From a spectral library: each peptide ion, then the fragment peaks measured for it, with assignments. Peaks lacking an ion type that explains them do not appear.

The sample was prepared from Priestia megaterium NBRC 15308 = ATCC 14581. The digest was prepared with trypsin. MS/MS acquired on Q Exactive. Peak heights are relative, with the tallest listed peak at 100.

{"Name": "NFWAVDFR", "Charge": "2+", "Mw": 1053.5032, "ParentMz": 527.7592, "data": [[87.056, 5, "a1"], [88.040, 20, "immonium D"], [112.087, 4, "immonium R-NH3"], [120.081, 100, "immonium F"], [158.093, 6, "y1-NH3"], [159.092, 54, "immonium W"], [175.119, 16, "y1"], [230.127, 2, "int. WA-CO"], [234.123, 92, "a2"], [245.090, 2, "b2-NH3"], [258.124, 6, "int. WA"], [262.119, 7, "b2"], [305.159, 8, "y2-NH3"], [322.187, 68, "y2"], [437.211, 5, "y3"], [448.199, 3, "b3"], [607.324, 8, "y5"], [793.399, 4, "y6"]]}
Match probability: 0.95